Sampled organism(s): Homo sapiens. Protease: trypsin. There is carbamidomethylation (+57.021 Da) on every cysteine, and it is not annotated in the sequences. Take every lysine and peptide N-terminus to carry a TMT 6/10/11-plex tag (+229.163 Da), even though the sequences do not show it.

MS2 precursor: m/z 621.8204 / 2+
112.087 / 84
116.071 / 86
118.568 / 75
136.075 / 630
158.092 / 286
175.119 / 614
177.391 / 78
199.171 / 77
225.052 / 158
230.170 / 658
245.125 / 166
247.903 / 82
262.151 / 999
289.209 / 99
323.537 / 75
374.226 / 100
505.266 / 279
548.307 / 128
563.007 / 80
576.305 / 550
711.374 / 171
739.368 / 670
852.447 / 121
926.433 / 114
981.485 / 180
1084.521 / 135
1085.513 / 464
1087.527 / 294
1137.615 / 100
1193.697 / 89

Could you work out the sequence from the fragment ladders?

The precursor has m/z 621.8204 and charge 2+, which gives a neutral mass of 1241.626 Da.

Reading the y ions from the C-terminus, with water plus a proton (19.018) as the start:
y1 175.119: +156.101 = R
y2 262.151: +87.032 = S
y 926.433: +664.282 = a gap, left open
Interval from the last y ion to the full peptide (MH+): 316.20 = S with the terminal +229.16

b ladder from the N-terminus, baseline proton = 1.007:
b2 374.226: +373.219 = a gap consistent with G + S, after taking off the terminal +229.16
b3 505.266: +131.040 = M
b4 576.305: +71.039 = A
b5 739.368: +163.063 = Y
b6 852.447: +113.079 = L/I
b7 981.485: +129.038 = E
From the final b ion to the whole peptide (MH+ minus water): 243.14 = a gap consistent with R + S

From b 374.226, y 926.433 and the neutral mass: 57.02 = G

SGMAYLESR is the matched peptide, and its calculated mass is 1241.628 Da. The mass differences alone cannot distinguish L from I.

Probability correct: 99%
Ion assignments: immonium R-NH3 (112.09); immonium Y (136.08); y1-NH3 (158.09); y1 (175.12); cleaved tag (230.17); y2-NH3 (245.13); y2 (262.15); a1 (289.21); b2 (374.23); b3 (505.27); a4 (548.31); b4 (576.31); a5 (711.37); b5 (739.37); b6 (852.45); y8 (926.43); b7 (981.49)